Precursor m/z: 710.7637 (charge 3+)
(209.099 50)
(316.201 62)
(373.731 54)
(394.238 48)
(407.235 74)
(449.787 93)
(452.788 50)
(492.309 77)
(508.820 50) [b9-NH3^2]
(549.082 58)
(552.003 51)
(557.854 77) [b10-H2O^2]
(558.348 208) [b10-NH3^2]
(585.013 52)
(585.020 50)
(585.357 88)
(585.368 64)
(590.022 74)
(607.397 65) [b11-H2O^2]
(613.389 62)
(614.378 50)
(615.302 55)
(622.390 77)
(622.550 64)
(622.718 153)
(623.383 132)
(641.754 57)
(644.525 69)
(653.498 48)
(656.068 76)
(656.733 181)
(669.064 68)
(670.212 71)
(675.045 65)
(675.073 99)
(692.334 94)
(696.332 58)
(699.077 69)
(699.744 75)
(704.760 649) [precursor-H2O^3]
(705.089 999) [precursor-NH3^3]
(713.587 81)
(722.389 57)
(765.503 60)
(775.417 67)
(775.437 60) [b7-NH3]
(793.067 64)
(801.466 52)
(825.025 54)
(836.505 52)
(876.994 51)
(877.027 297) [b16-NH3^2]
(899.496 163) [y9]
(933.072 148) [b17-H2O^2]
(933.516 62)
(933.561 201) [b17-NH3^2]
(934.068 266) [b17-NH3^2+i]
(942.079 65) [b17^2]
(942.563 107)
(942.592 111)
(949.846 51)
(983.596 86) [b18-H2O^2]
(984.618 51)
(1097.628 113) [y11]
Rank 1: QPEKPIVLKVVPRDAVITGA
Estimated probability: 60%
Other possibilities: something unlisted 40%

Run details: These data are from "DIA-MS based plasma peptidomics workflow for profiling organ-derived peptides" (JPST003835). Sampled organism(s): Mus musculus. Experimental condition: material: liver; extract: endogenous peptide extract. The spectra come from peptides that were not subjected to protease digestion. Instrument of acquisition: timsTOF HT.